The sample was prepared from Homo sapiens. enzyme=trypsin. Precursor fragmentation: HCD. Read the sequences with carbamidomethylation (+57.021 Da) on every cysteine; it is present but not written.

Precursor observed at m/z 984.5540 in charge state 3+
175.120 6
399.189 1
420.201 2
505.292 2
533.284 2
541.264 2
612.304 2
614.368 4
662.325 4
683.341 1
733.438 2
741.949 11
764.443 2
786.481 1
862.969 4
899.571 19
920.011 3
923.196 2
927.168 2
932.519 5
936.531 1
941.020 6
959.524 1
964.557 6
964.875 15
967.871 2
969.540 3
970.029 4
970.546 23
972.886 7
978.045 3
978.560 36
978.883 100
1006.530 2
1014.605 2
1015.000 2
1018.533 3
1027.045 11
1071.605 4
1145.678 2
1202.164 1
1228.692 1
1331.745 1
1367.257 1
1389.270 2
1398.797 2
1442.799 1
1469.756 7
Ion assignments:
175.120: y1
420.201: b5
505.292: a6
533.284: b6
614.368: y12 2+
662.325: b7
733.438: y14-NH3 2+
741.949: y14 2+
786.481: y8
862.969: b15 2+
899.571: y9
932.519: b16-NH3 2+
941.020: b16 2+
969.540: b17 2+
978.560: precursor-H2O 3+
978.883: precursor-NH3 3+
1014.605: y10
1018.533: b18-NH3 2+
1027.045: b18 2+
1145.678: y20 2+
1202.164: b22-H2O 2+
1389.270: b26 2+
1469.756: b13
Ranking:
#1 AGGPHLEYFVRLEVRRGDLAALLSGVR, very likely
PTMs: none; Elemental formula: C132H215N41O36; Calculated mass: 2950.6253 Da; Bonds covered: 10 of 26; Protein: Tyrosine 3-monooxygenase (TH, P07101); Measured neutral mass: 2950.640 Da; Order taken from the database: A1-H5, Y8-E13, V14-R15, A20-V26